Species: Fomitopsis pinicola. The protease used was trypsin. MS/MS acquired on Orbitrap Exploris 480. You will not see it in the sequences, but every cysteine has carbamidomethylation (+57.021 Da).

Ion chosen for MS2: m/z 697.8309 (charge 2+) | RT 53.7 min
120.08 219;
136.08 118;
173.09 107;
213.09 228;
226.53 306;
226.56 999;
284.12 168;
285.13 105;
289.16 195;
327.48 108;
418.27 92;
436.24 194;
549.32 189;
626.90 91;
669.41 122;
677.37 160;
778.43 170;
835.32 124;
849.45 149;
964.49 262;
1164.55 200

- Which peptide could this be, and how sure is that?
  ETAEDATQIFGGR, 99%

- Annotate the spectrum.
  120.08 -> immonium F, 173.09 -> internal-TA, 213.09 -> b2-H2O, 284.12 -> b3-H2O, 289.16 -> y3, 436.24 -> y4, 549.32 -> y5, 677.37 -> y6, 778.43 -> y7, 849.45 -> y8, 964.49 -> y9, 1164.55 -> y11